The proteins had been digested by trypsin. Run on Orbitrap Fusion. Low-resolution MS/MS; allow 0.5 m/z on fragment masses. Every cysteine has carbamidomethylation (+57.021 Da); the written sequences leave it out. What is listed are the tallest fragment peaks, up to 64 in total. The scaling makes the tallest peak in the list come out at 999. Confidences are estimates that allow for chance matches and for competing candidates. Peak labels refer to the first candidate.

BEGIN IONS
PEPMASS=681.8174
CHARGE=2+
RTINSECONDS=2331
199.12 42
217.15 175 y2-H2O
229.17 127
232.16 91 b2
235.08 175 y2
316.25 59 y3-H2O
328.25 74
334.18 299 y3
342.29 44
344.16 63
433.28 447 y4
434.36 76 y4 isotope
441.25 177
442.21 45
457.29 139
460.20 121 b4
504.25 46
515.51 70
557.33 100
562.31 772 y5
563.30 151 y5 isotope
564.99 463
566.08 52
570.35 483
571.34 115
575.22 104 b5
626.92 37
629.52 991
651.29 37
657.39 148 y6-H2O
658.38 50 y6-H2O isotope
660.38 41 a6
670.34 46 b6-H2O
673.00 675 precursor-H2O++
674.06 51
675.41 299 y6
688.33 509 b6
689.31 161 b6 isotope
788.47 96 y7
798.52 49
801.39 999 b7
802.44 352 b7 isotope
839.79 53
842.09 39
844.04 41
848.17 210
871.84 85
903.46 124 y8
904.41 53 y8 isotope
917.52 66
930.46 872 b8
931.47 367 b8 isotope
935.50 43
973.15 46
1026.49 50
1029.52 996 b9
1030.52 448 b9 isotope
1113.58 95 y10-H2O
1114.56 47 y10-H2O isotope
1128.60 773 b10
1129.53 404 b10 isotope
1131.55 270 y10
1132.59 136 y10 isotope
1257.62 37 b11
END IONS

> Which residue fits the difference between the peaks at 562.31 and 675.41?
The step is 113.10; leucine or isoleucine (L/I) has residue mass 113.08 and matches it.

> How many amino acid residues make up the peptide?
It has 12 residues.

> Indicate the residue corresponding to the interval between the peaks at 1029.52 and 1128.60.
Difference 99.08, in line with valine (V) (residue mass 99.07).

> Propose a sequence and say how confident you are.
ACPMDILEVVES
Confidence: very high
Alternatives: none

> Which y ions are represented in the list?
y2, y3, y4, y5, y6, y7, y8 and y10.

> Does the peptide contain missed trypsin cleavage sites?
None present.